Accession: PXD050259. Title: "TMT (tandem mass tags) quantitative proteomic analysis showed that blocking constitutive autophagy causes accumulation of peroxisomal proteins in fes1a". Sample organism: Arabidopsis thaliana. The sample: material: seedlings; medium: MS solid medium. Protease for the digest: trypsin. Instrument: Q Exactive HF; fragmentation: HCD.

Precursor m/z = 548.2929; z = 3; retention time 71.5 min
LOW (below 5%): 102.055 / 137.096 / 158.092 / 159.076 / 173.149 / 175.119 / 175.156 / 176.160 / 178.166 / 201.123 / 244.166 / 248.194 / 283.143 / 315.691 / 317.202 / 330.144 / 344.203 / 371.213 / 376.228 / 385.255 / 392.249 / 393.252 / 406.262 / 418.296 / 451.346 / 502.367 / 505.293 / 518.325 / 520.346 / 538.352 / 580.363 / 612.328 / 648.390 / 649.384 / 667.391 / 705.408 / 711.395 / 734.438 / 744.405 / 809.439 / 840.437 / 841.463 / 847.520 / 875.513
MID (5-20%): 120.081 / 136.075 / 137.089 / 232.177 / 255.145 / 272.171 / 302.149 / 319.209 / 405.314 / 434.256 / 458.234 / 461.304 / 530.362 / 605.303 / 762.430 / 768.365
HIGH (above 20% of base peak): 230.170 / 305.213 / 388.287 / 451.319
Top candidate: [TMTpro]-ELTGGIYFGEPR (90%)
Molecular formula: C69[13C]7H116N16[15N]2O22 | Monoisotopic mass: 1641.8687 Da | Bond coverage: 9 of 11 | Measured neutral mass: 1641.857 Da
Explained peaks:
305.213: whole tag
136.075: imm. Y
272.171: y2
762.430: b5
434.256: b1
605.303: y5
120.081: imm. F
458.234: y4
768.365: y6
255.145: y2-17
175.119: y1
705.408: b4
875.513: b6
847.520: a6
102.055: imm. E
406.262: a1
734.438: a5
158.092: y1-17
648.390: b3